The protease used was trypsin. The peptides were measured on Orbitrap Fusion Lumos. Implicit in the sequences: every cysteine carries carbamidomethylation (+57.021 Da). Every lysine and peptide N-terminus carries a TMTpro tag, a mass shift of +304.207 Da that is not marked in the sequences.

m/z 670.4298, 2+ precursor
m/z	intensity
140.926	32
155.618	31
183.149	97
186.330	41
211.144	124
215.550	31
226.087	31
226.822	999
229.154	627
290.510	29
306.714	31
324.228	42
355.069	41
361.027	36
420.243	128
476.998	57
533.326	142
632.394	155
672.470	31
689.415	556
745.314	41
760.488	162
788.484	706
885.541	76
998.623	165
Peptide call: DIVGVPIIPL
Probability: 0.99
Chemical formula: C58[13C]7H111N11[15N]2O16; Monoisotopic mass: 1338.8447 Da; Precursor mass error: +0.2 ppm; Explained intensity: 65%; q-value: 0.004; Organism: Bdellovibrio bacteriovorus; Measured neutral mass: 1338.845 Da; Peptide ends: one end was not made by the enzyme
Ion assignments: 211.144: y2-H2O; 229.154: y2; 324.228: y3-H2O; 420.243: b1; 533.326: b2; 632.394: b3; 689.415: b4; 760.488: a5; 788.484: b5; 885.541: b6; 998.623: b7